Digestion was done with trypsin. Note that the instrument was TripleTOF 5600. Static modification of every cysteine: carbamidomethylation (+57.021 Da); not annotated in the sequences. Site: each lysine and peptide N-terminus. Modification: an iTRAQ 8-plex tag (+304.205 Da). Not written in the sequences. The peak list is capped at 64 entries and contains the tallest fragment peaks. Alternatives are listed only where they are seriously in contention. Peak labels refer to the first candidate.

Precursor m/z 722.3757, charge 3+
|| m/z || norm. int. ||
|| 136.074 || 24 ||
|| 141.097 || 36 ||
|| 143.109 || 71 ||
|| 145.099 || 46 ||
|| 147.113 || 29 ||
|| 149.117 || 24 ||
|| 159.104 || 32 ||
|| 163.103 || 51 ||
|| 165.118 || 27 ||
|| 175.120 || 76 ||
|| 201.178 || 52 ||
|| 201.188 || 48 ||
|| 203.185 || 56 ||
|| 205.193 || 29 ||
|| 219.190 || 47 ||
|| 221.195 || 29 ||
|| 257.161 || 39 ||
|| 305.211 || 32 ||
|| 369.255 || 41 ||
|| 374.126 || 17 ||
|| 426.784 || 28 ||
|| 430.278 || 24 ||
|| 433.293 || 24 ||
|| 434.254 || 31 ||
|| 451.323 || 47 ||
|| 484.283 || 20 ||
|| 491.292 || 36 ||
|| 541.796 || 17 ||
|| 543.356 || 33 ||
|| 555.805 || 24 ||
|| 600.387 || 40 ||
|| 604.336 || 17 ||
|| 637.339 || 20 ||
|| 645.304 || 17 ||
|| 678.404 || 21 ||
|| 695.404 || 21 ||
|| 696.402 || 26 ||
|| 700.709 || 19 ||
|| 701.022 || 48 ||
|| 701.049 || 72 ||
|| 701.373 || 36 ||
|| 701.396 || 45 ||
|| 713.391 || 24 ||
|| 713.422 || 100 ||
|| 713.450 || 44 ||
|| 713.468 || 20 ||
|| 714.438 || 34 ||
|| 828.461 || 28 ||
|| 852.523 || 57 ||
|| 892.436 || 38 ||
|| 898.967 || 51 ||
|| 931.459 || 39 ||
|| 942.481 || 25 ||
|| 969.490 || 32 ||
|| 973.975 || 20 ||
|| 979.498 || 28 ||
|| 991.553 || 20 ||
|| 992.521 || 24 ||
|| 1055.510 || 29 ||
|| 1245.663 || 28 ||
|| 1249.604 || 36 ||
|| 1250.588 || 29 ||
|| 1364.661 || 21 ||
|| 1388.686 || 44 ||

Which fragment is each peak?
175.120 [y1], 430.278 [y4], 543.356 [y5], 892.436 [y8], 1055.510 [y9], 369.255 [b1(2+)], 852.523 [b2], 491.292 [b3(2+)], 555.805 [b4(2+)], 637.339 [b5(2+)], 1388.686 [b6], 257.161 [y2-17], 713.422 [y7-64], 701.049 [precursor-64(3+)], 136.074 [Y immonium], 305.211 [tag ion]

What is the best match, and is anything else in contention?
{"KDEEYDSM(+15.99)LGVVR": 0.99}

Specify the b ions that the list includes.
b1, b2, b3, b4, b5 and b6.

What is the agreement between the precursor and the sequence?
The mass error is -11.2 ppm, as the calculated m/z is 722.3838.

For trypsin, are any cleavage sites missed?
The enzyme failed to cut after K1, giving a count of 1.